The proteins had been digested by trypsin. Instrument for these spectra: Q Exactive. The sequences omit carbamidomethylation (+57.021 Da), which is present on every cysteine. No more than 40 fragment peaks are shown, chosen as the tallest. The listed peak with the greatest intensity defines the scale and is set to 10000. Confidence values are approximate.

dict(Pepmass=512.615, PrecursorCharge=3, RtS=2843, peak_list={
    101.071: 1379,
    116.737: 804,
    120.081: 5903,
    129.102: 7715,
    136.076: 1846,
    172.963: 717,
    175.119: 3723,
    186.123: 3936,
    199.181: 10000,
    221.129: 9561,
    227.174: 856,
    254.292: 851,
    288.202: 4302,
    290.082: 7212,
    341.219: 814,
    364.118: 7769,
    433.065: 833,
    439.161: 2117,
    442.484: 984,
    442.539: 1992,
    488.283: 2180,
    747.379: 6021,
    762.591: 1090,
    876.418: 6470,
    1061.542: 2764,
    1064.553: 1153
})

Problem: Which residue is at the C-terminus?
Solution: Arginine, symbol R.

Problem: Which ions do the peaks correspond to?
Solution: 175.119 -> y1, 288.202 -> y2, 488.283 -> y4, 747.379 -> y6, 876.418 -> y7, 1061.542 -> y9, 227.174 -> b2, 199.181 -> a2, 186.123 -> GK internal, 290.082 -> EC internal, 120.081 -> imm F

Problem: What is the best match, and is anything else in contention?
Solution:
1. IITFGKECVAELR (prob. 99%)

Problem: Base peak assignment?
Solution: The peak at m/z 199.181 is the ion a2, which here means the first 2 residues (II), charge 1+, minus CO.